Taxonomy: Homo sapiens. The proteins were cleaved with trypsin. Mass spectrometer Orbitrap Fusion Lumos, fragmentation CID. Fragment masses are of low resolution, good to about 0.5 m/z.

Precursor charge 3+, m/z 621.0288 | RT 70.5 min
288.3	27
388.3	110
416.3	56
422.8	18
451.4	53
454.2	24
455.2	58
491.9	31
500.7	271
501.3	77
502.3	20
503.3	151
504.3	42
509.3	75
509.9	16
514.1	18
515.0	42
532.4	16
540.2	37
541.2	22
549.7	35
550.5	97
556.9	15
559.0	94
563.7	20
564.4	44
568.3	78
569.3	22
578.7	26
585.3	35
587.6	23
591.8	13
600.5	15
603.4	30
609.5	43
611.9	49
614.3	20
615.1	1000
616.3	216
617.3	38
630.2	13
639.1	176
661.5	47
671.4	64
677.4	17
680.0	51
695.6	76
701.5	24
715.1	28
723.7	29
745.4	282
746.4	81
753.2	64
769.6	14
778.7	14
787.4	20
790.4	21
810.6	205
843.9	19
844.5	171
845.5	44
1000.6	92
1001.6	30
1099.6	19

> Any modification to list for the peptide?
Yes. Modification list: a TMTpro tag on K6.

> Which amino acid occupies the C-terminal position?
R, arginine.

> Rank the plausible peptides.
QLDDLK[TMTpro]VELSQLR 99%

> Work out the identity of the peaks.
615.1 (precursor-H2O+++), 745.4 (y6), 500.7 (b6-H2O++ or b6-NH3++), 810.6 (y11++), 639.1 (y8++), 844.5 (y7), 503.3 (y4), 559.0 (b7++), 1000.6 (b6-NH3), 746.4 (y6 13C), 568.3 (b5-NH3), 695.6 (y9++), 509.3 (b6++), 753.2 (y10++), 455.2 (b4-NH3), 416.3 (y3), 680.0 (b9++), 845.5 (y7 13C), 504.3 (y4 13C), 585.3 (b5), 1001.6 (b6-NH3 13C), 723.7 (b10++), 288.3 (y2), 454.2 (b4-H2O), 569.3 (b5-NH3 13C)

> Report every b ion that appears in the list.
b5, b6, b7, b9 and b10.